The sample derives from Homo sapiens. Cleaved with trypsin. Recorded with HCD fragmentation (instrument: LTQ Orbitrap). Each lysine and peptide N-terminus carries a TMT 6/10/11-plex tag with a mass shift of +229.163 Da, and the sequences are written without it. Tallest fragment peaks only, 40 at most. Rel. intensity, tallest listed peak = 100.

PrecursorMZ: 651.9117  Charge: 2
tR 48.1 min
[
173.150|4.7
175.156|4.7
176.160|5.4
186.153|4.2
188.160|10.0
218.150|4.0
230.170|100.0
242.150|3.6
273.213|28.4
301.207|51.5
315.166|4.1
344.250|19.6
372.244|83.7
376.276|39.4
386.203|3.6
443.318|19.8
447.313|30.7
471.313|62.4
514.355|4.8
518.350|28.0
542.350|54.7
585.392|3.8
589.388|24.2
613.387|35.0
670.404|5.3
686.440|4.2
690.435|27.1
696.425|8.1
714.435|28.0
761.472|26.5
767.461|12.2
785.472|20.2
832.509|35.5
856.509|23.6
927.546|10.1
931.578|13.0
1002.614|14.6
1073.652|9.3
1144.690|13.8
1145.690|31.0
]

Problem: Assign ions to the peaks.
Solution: 376.28 [y1 +K], 447.31 [y2 +A], 518.35 [y3 +A], 589.39 [y4 +A], 690.44 [y5 +T], 761.47 [y6 +A], 832.51 [y7 +A], 931.58 [y8 +V], 1002.61 [y9 +A], 301.21 [b1 +A], 372.24 [b2 +A], 471.31 [b3 +V], 542.35 [b4 +A], 613.39 [b5 +A], 714.44 [b6 +T], 785.47 [b7 +A], 856.51 [b8 +A], 927.55 [b9 +A], 696.43 [b6-H2O], 767.46 [b7-H2O], 273.21 [a1], 344.25 [a2], 443.32 [a3], 514.36 [a4], 585.39 [a5], 686.44 [a6], 242.15 [internal AVA], 315.17 [internal AATA], 230.17 [tag ion]

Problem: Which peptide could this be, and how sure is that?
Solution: AAVAATAAAK, confident

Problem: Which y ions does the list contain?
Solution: y1, y2, y3, y4, y5, y6, y7, y8 and y9.

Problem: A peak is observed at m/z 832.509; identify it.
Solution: The identity of the m/z 832.509 peak is y7: the last 7 residues (AATAAAK), charge 1+.

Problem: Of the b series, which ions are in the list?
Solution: b1, b2, b3, b4, b5, b6, b7, b8 and b9.

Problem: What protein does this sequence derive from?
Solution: Very-long-chain (3R)-3-hydroxyacyl-CoA dehydratase 2 (HACD2, Q6Y1H2), residues 2 to 11.